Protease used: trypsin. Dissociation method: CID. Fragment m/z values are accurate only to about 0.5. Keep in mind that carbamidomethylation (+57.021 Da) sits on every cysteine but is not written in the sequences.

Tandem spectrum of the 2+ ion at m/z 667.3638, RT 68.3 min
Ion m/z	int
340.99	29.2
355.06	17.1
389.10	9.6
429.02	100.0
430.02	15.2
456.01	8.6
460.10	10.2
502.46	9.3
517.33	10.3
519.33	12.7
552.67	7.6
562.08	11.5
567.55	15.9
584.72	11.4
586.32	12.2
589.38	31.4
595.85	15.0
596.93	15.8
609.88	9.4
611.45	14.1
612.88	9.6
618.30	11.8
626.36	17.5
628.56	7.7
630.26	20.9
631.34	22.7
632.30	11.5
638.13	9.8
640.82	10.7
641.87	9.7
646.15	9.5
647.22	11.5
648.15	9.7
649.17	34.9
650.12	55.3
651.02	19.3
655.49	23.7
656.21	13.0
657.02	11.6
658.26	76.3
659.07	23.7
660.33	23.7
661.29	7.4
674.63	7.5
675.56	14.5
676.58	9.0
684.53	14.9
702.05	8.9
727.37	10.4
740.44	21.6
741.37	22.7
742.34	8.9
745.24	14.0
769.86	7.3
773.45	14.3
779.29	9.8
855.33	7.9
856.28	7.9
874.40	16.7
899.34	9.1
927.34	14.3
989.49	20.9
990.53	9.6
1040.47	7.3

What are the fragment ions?
389.10  y3 +IEK
502.46  y4 +I
589.38  y5 +S
660.33  y6 +A
773.45  y7 +L
874.40  y8 +T
989.49  y9 +D
460.10  b5
745.24  b8 +TLA
856.28  y8-H2O
656.21  b7-H2O
727.37  b8-H2O
927.34  b10-H2O
1040.47  b11-H2O
658.26  parent-H2O^2
661.29  y6 13C
990.53  y9 13C

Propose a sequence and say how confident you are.
1. SGSLDTLASIIEK [99%]

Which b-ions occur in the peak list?
b5 and b8.

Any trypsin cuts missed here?
No missed cleavages.

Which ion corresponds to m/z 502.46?
The ion at m/z 502.46 is y4, corresponding to the last 4 residues (IIEK), charge 1+.